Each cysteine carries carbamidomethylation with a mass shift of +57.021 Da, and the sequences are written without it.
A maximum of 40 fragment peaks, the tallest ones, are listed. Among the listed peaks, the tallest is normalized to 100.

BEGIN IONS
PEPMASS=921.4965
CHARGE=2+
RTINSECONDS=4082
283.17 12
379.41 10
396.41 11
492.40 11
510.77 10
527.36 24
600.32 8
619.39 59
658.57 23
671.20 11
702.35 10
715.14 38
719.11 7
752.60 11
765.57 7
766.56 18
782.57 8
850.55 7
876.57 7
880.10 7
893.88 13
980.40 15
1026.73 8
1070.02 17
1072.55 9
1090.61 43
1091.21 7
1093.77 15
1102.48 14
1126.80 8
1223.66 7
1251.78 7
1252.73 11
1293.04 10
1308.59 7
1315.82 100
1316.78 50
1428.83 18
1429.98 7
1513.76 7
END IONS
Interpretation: NVSILPQPNLM(+15.99)PSFIR - 90%
Modified residues: oxidation on M11
Elemental formula: C83H136N22O23S
Theoretical neutral mass: 1840.9869 Da
Share of listed intensity explained: 64%
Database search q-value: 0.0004
From protein: Eukaryotic translation initiation factor 4G1, isoform B (eIF4G1, A8DZ29)
Measured neutral mass: 1840.978 Da
Order not shown by the fragments: N1-I4, P6-Q7, P8-L10, P12-R16
Annotation: y11 (1315.82) | y5 (619.39) | y11 iso1 (1316.78) | y9 (1090.61) | y12++ (715.14) | b5 (527.36) | y11++ (658.57) | y12 (1428.83) | y6 (766.56) | b3-H2O (283.17) | b4-H2O (396.41) | b7 (752.60) | y9-H2O (1072.55) | b11 (1223.66) | y12 iso1 (1429.98)

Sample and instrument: The biological source of the sample is Drosophila melanogaster. S2 cells transfected with kinases, tagged TIM/PER and PRL-1 or PRL-1 dsRNA; copper induction, MG132 and cycloheximide; immunoprecipitation, SDS-PAGE band excision, in-gel digestion; LTQ Orbitrap Elite phosphosite identification (Proteome Discoverer msf results). Experimental condition: strain: S2; material: cells, immunoprecipitated gel band. Proteins were proteolysed with trypsin. MS2 spectra: CID, acquired on LTQ Orbitrap Elite. Fragment m/z values are accurate only to about 0.5.